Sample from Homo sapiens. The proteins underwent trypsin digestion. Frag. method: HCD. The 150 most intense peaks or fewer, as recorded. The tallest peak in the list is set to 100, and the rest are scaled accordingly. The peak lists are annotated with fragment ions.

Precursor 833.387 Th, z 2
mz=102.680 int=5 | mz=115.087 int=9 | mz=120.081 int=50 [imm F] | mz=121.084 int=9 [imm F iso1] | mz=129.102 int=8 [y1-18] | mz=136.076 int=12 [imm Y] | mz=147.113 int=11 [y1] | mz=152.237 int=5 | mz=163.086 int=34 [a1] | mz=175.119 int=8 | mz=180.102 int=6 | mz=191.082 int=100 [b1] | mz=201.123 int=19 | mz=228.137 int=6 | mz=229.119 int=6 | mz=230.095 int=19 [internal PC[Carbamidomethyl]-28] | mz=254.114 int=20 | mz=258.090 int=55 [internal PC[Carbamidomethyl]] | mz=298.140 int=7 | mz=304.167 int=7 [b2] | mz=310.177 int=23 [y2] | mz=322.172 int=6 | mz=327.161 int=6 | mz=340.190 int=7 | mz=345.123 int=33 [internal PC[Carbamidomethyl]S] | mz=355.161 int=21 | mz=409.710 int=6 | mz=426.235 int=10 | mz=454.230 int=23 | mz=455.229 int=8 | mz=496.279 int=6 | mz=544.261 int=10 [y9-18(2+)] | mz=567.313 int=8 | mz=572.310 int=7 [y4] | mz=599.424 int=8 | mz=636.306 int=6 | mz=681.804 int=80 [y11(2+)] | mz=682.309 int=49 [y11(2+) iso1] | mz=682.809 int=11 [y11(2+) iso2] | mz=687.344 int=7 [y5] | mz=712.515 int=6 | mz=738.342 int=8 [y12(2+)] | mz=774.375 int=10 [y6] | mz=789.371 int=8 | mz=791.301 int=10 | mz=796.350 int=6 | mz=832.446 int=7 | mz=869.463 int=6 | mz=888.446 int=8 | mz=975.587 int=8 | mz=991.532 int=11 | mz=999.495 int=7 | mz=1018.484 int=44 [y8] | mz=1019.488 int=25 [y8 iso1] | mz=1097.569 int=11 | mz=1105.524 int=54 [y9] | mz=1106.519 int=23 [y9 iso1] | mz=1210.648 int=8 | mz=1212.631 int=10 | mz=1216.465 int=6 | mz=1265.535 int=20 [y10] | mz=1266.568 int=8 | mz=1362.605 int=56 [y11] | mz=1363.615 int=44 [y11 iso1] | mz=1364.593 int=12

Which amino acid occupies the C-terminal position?
Lysine, written K.

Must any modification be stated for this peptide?
The answer is yes: carbamylation on the N-terminus and carbamidomethylation on C4.

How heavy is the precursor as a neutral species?
1664.759 Da; that is (m/z − 1.00728) times 2.

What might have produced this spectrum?
[Carbamyl]-FIPC[Carbamidomethyl]SPFSDYVYK
Assignment confidence: very strong, 99%